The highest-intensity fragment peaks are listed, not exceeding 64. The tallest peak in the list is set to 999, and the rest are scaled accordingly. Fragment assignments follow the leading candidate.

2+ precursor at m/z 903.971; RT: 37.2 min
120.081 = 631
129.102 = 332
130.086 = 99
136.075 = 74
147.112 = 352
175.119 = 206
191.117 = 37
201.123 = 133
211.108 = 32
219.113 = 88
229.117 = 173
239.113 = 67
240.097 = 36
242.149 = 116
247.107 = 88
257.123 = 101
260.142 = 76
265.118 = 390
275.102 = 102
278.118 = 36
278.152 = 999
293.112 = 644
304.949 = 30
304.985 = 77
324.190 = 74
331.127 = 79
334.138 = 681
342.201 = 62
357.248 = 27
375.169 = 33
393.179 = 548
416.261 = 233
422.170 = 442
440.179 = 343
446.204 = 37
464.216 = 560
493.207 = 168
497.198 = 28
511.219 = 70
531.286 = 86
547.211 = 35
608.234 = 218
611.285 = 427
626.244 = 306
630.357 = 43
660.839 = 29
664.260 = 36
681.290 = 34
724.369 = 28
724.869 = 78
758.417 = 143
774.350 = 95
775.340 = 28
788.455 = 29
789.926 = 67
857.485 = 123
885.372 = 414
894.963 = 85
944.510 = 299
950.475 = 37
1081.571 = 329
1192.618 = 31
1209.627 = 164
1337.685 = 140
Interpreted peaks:
175.119  y_1 +R
416.261  y_3 +QL
531.286  y_4 +D
630.357  y_5 +V
758.417  y_6 +Q
857.485  y_7 +V
944.510  y_8 +S
1081.571  y_9 +H
1209.627  y_10 +Q
1337.685  y_11 +Q
789.926  y_13^2 +LQ
229.117  b_2 +EV
342.201  b_3 +L
950.475  b_8
1192.618  y_10-NH3
660.839  y_11-NH3^2
724.369  y_12-H2O^2
724.869  y_12-NH3^2
211.108  b_2-H2O
324.190  b_3-H2O
201.123  a_2
894.963  precursor-H2O^2
Rank 1: EVLQQQHSVQVDQLR
Match confidence: very strong
Formula: C76H127N25O26
Theoretical neutral mass: 1805.9384 Da
Intensity explained: 22%
Bonds covered: 12 of 14
Protein match: NF-kappa-B essential modulator (Ikbkg, O88522)
Protein's organism: Mus musculus
Neutral mass: 1805.927 Da
Order taken from the database: E1-V2, Q13-L14

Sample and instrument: Origin (species): Mus musculus. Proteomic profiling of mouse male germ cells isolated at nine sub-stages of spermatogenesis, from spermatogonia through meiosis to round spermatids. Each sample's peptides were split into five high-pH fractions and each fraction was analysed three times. Conditions of this sample: material: male germ cells; fraction: fraction 1. Cleavage enzyme: trypsin. How were the spectra acquired? On Q Exactive HF, using HCD.